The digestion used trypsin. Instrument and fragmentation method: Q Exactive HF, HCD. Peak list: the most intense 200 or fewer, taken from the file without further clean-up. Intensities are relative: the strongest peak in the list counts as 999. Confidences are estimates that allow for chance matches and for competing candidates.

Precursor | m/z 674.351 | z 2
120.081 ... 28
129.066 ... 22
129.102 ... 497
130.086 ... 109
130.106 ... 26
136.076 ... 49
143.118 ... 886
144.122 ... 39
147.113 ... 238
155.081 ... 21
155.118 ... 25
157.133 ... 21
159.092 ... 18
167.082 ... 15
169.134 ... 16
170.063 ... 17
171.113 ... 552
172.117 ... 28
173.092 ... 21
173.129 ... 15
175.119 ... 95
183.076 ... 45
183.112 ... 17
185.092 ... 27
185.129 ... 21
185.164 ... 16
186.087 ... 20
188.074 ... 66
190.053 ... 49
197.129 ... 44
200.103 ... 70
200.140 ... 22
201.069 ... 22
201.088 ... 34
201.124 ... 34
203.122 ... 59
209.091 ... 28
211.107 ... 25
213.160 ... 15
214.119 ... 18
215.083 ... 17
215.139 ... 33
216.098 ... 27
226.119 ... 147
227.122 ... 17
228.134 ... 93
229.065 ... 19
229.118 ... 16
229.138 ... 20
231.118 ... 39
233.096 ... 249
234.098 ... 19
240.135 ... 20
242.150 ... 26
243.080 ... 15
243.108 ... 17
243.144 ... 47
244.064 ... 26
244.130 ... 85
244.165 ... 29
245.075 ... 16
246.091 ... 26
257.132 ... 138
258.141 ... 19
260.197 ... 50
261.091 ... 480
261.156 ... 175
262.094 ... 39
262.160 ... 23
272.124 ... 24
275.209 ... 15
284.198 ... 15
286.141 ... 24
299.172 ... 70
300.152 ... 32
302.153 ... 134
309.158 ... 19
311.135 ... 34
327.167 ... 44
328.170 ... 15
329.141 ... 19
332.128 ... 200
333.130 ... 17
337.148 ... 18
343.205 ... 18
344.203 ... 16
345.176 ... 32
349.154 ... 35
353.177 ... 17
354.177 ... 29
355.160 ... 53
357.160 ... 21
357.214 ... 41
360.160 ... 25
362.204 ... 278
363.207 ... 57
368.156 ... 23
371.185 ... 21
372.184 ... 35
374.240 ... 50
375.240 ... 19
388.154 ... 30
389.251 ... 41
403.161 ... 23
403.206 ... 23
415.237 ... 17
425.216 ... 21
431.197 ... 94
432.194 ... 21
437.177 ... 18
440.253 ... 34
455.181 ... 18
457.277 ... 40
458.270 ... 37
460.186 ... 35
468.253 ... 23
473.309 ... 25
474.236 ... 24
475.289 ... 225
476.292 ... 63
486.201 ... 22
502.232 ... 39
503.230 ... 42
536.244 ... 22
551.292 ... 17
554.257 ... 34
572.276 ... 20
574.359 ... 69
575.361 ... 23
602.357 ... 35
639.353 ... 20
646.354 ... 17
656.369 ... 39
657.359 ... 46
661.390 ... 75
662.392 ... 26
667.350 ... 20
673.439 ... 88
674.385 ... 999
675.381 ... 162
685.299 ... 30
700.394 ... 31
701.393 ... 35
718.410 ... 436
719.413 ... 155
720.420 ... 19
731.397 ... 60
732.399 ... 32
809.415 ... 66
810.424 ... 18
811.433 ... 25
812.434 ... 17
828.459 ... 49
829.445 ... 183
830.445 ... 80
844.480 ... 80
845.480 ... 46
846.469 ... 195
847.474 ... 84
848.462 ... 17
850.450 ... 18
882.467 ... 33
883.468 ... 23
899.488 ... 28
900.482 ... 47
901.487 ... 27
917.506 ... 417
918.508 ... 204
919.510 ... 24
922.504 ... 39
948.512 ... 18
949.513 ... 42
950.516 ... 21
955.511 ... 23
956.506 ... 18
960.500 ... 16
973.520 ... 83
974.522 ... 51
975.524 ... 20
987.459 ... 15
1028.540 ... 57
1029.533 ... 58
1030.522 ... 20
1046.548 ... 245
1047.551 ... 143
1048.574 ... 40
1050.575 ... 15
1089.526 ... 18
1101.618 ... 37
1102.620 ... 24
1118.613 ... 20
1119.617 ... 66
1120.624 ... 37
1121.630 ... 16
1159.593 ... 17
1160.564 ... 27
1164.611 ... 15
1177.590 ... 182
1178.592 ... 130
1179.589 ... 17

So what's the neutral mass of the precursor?
1346.687 Da, found by subtracting 1.00728 from the m/z and multiplying the difference by 2.

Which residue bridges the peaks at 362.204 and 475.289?
That is a gap of 113.085, so it matches leucine or isoleucine (L/I) (residue mass 113.084).

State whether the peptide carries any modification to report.
Nope.

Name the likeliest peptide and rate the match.
AVMEAQGSVLTNK 0.99

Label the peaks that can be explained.
  129.10 y1-18
  130.09 y1-17
  130.11 y1-18 isotope
  143.12 a2
  144.12 a2 isotope
  147.11 y1
  171.11 b2
  172.12 b2 isotope
  173.09 int EA-28
  183.08 int EA-18
  185.16 int VL-28
  186.09 int QG
  197.13 int LT-18
  200.10 int AQ
  201.09 int EA
  203.12 int VM-28
  213.16 int VL
  215.14 int LT
  216.10 int TN
  231.12 int VM
  233.10 int ME-28
  234.10 int ME-28 isotope
  243.08 int ME-18
  243.14 y2-18
  244.13 y2-17
  261.09 int ME
  261.16 y2
  262.09 int ME isotope
  262.16 y2 isotope
  302.15 b3
  332.13 int MEA
  333.13 int MEA isotope
  345.18 y3-17
  357.21 int GSVL
  360.16 int VME
  362.20 y3
  363.21 y3 isotope
  431.20 b4
  457.28 y4-18
  460.19 int MEAQ
  474.24 a5
  475.29 y4
  476.29 y4 isotope
  502.23 b5
  574.36 y5
  575.36 y5 isotope
  661.39 y6
  662.39 y6 isotope
  700.39 y7-18
  718.41 y7
  719.41 y7 isotope
  720.42 y7 2nd isotope
  828.46 y8-18
  829.45 y8-17
  830.45 y8-17 isotope
  846.47 y8
  847.47 y8 isotope
  899.49 y9-18
  900.48 y9-17
  901.49 y9-17 isotope
  917.51 y9
  918.51 y9 isotope
  919.51 y9 2nd isotope
  1028.54 y10-18
  1046.55 y10
  1047.55 y10 isotope
  1160.56 y11-17
  1177.59 y11
  1178.59 y11 isotope
  1179.59 y11 2nd isotope

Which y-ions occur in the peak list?
y1, y2, y3, y4, y5, y6, y7, y8, y9, y10 and y11.

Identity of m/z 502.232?
Identity of m/z 502.232: b5 - the first 5 residues (AVMEA), charge 1+.